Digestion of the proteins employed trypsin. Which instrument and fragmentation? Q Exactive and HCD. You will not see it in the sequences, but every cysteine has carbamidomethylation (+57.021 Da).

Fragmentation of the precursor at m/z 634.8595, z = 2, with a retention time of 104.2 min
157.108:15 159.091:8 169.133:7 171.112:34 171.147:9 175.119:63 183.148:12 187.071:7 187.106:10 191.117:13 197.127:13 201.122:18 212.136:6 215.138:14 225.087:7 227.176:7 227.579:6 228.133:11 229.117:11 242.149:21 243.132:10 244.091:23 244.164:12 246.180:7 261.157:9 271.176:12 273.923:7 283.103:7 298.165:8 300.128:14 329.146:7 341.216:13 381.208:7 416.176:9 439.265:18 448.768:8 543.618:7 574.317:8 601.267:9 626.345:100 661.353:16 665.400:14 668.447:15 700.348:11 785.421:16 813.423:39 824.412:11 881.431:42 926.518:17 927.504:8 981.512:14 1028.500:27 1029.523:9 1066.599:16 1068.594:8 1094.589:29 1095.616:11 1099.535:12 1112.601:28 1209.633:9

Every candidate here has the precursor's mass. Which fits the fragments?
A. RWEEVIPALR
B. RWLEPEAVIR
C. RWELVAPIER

A, RWEEVIPALR. Per candidate, the matched b and y ions number 9 for A, 5 for B and 4 for C.

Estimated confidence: 99%
Fragment assignments: 626.345 (parent-NH3²⁺) | 175.119 (y1) | 813.423 (b6) | 1094.589 (b9) | 1112.601 (y9) | 439.265 (y4-NH3) | 926.518 (y8) | 1066.599 (a9) | 668.447 (y6) | 157.108 (y1-H2O) | 981.512 (b8) | 271.176 (y2-NH3) | 700.348 (b5) | 601.267 (b4) | 159.091 (imm. W)